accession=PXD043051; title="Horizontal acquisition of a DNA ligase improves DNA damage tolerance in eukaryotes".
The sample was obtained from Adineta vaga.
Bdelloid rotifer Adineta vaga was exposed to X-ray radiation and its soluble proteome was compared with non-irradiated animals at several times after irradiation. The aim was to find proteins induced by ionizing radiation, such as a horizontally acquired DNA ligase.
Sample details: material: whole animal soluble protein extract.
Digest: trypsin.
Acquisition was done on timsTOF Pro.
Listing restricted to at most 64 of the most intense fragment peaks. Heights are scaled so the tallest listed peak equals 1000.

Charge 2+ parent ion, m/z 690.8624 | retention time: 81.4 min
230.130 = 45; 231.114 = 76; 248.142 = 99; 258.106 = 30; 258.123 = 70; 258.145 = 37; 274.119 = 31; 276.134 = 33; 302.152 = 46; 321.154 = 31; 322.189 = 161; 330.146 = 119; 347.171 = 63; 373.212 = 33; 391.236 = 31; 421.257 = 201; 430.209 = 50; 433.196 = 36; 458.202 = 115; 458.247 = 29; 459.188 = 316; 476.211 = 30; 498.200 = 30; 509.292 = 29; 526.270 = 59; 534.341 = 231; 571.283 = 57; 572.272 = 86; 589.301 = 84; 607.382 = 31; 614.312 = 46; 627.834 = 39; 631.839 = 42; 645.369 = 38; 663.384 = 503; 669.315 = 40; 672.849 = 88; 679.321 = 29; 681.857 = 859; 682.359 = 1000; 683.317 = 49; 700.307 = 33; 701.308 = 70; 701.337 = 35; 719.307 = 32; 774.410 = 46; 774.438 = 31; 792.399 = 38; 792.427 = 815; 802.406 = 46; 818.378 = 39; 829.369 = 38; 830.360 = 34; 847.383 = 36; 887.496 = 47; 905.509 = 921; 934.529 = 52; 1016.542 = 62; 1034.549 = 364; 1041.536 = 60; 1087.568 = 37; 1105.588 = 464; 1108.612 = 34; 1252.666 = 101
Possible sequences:
1. QFAQ[+0.9840]LEELVFR - 0.99
Modified residues: deamidation on Q4
Theoretical neutral mass: 1379.7085 Da
Matched intensity: 85%
Bonds covered: 9 of 10
Observed mass: 1379.710 Da
Residues the ladder does not order: F10-R11
Peak identities: 248.142 -> a2+; 258.123 -> b2-H2O+; 276.134 -> b2+; 322.189 -> y2+; 330.146 -> b3-NH3+; 347.171 -> b3+; 421.257 -> y3+; 458.202 -> b4-H2O+; 459.188 -> b4-NH3+; 476.211 -> b4+; 534.341 -> y4+; 571.283 -> b5-H2O+; 572.272 -> b5-NH3+; 589.301 -> b5+; 645.369 -> y5-H2O+; 663.384 -> y5+; 681.857 -> p-H2O++; 682.359 -> p-NH3++; 701.308 -> b6-NH3+; 774.410 -> y6-H2O+; 792.427 -> y6+; 829.369 -> b7-H2O+; 830.360 -> b7-NH3+; 847.383 -> b7+; 887.496 -> y7-H2O+; 905.509 -> y7+; 1016.542 -> y8-H2O+; 1034.549 -> y8+; 1041.536 -> b9-H2O+; 1087.568 -> y9-H2O+; 1105.588 -> y9+; 1252.666 -> y10+